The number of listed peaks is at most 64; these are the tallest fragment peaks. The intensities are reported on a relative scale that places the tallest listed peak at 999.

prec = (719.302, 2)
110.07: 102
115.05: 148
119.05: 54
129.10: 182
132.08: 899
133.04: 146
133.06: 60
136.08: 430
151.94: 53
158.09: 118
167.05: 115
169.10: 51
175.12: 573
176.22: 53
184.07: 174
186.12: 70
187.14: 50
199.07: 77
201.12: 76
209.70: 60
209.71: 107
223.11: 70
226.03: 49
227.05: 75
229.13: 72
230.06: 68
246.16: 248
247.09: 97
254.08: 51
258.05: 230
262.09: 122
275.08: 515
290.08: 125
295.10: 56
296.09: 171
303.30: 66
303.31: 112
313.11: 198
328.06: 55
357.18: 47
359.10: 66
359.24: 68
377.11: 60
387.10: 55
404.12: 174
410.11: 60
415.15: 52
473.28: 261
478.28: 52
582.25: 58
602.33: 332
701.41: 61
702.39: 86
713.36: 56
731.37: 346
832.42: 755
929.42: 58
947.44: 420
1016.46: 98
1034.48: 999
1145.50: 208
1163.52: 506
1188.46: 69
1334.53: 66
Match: NC(cam)ESDTEENIAR [0.99]
Mods: carbamidomethylation on C2 | Explained intensity: 61% | Protein: Death-associated protein kinase 2 (Dapk2, Q8VDF3) | Order not fixed by the main ion series: N1-C2
Ions assigned: 133.04 is immonium C(cam), 158.09 is y(1)-NH3, 175.12 is y(1), 229.13 is y(2)-NH3, 246.16 is y(2), 247.09 is a(2), 258.05 is b(2)-NH3, 262.09 is int. C(cam)E-CO, 275.08 is b(2), 290.08 is int. C(cam)E, 357.18 is int. ENI, 359.10 is int. C(cam)ES-H2O, 359.24 is y(3), 377.11 is int. C(cam)ES, 387.10 is b(3)-NH3, 404.12 is b(3), 473.28 is y(4), 602.33 is y(5), 713.36 is y(6)-H2O, 731.37 is y(6), 832.42 is y(7), 929.42 is y(8)-H2O, 947.44 is y(8), 1016.46 is y(9)-H2O, 1034.48 is y(9), 1145.50 is y(10)-H2O, 1163.52 is y(10)

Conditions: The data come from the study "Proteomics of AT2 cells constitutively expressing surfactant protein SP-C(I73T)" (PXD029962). This sample is of Mus musculus origin. The protease used was trypsin. Mass spectrometer Q Exactive HF, fragmentation HCD.